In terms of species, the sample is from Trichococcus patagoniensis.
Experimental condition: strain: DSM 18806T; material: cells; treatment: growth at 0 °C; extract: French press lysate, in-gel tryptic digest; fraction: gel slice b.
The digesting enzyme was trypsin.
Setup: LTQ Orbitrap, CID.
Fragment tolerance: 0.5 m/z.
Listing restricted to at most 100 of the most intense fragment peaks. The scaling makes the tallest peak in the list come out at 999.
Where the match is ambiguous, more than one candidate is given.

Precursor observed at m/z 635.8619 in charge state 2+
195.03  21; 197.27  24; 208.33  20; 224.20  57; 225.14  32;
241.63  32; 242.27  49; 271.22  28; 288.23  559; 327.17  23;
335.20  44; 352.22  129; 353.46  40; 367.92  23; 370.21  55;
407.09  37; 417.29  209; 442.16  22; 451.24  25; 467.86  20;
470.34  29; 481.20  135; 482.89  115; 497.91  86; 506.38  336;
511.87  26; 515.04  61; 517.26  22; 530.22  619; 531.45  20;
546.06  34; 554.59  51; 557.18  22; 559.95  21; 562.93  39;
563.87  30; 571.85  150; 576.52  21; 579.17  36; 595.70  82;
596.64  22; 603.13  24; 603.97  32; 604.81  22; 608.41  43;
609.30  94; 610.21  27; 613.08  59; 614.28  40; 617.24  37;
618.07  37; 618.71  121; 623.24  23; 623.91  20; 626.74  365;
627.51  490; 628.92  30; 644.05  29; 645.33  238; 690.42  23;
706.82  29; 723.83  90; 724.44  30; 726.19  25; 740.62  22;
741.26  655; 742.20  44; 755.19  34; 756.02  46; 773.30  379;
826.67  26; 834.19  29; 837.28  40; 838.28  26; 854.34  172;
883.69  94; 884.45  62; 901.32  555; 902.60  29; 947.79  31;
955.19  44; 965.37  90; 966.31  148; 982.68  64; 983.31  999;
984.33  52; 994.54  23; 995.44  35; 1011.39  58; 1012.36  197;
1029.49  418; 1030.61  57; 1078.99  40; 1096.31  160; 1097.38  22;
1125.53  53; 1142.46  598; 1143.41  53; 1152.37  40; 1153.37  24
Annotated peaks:
y2 +LR 288.23
y3 +E 417.29
y4 +I 530.22
y5 +D 645.33
y6 +Q 773.30
y7 +Q 901.32
y8 +Q 1029.49
y9 +L 1142.46
y9++ 571.85
b3 +KLQ 370.21
b4 +Q 497.91
b6 +QD 741.26
b7 +I 854.34
b8 +E 983.31
b9 +L 1096.31
y8-H2O 1011.39
y8-NH3 1012.36
y8-H2O++ 506.38
y9-NH3 1125.53
b2-H2O 224.20
b3-H2O 352.22
b4-NH3 481.20
b5-NH3 609.30
b7-NH3 837.28
b8-H2O 965.37
b8-NH3 966.31
precursor-H2O++ 626.74
b5-NH3 M+1 610.21
b6 M+1 742.20
b7-NH3 M+1 838.28
b8 M+1 984.33
y8 M+1 1030.61
b9 M+1 1097.38
y9 M+1 1143.41
Interpretation: KLQQQDIELR
Probability correct: 0.99
Protein match: Ribonucleoside-triphosphate reductase class III catalytic subunit (C8U37_11194, A0A2T5IJN1)
Protein positions: 119-128
Precursor neutral mass: 1269.709 Da